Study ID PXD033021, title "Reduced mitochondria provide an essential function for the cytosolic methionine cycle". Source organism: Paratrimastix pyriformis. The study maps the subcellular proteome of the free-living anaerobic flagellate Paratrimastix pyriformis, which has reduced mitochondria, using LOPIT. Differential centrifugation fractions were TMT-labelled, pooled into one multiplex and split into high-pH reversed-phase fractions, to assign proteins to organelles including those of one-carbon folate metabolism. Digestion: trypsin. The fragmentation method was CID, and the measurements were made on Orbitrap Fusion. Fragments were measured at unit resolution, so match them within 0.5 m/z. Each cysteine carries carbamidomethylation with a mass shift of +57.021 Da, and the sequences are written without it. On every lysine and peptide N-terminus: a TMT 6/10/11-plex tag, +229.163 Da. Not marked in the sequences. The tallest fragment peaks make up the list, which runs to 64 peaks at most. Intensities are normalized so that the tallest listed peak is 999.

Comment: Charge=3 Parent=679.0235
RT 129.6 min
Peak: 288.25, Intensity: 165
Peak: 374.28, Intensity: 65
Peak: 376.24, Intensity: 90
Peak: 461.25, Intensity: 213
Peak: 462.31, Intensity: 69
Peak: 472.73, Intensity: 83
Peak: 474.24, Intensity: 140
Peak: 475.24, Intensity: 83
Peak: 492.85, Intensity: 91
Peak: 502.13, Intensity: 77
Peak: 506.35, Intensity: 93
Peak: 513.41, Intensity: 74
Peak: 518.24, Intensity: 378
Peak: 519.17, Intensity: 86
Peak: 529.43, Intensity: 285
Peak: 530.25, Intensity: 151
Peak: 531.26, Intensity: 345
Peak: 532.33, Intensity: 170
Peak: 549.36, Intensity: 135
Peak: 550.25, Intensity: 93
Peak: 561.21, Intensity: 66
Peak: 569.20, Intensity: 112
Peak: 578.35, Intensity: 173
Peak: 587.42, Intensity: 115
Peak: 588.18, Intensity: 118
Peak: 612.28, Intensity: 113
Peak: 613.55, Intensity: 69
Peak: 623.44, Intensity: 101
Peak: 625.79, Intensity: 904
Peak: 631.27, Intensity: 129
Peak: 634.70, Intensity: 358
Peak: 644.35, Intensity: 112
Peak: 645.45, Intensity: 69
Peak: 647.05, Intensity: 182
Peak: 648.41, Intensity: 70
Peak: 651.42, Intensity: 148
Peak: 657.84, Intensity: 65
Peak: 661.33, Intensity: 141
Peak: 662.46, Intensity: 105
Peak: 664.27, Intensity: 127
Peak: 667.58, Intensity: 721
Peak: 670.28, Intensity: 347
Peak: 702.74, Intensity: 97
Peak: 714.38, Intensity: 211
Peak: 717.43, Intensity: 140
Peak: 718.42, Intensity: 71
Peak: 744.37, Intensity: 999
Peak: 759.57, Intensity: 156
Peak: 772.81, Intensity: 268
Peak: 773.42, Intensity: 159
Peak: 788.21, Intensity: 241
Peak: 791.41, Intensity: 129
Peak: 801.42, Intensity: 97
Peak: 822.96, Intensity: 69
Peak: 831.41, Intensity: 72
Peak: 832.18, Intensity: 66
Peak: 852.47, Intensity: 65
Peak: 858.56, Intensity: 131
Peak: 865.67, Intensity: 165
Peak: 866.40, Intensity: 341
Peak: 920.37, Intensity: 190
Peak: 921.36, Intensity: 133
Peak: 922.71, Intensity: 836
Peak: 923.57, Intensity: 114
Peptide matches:
1. IGIMVN(+0.98)GSLECLGSAQR | 0.70
Fragment annotation:
mz,ion
374.28,y3
461.25,y4
518.24,y5
631.27,y6
791.41,y7
920.37,y8
561.21,y10 2+
647.05,y12 2+
513.41,b3
644.35,b4
858.56,b6
702.74,b11 2+
759.57,b12 2+
788.21,b13 2+
831.41,b14 2+
462.31,y4 13C
519.17,y5 13C
921.36,y8 13C